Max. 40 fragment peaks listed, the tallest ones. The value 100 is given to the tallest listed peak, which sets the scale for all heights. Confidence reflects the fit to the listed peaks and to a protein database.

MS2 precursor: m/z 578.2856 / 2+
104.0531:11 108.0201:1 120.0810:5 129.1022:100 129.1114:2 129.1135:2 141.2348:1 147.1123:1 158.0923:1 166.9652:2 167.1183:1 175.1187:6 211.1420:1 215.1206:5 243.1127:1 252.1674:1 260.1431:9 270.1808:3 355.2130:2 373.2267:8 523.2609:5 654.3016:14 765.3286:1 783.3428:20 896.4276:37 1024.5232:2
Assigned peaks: 175.12 (y1+ +R); 523.26 (y4+ +SNF); 654.30 (y5+ +M); 783.34 (y6+ +E); 896.43 (y7+ +L); 1024.52 (y8+ +K); 260.14 (b2+ +MK); 373.23 (b3+ +L); 158.09 (y1-NH3+); 765.33 (y6-H2O+); 243.11 (b2-NH3+); 355.21 (b3-H2O+); 104.05 (Imm-M); 120.08 (Imm-F); 129.11 (Imm-R)
Possible identities: {"MKLEMSNFR": "high, 99%"}
PTMs: none | Elemental formula: C49H82N14O14S2 | Precursor mass error: -0.9 ppm | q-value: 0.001 | Order taken from the database: S6-F8

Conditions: The sample material stems from Prorocentrum donghaiense. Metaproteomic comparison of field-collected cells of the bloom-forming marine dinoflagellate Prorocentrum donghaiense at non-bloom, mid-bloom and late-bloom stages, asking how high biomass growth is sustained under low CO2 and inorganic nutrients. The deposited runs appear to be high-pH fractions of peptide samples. The sample: material: cells (field phytoplankton); setting: coastal sea, dinoflagellate bloom area; extract: tryptic peptides, high-pH reversed-phase fraction. Protein digestion was performed with trypsin. The spectra come from Q Exactive HF, and fragmentation was by HCD.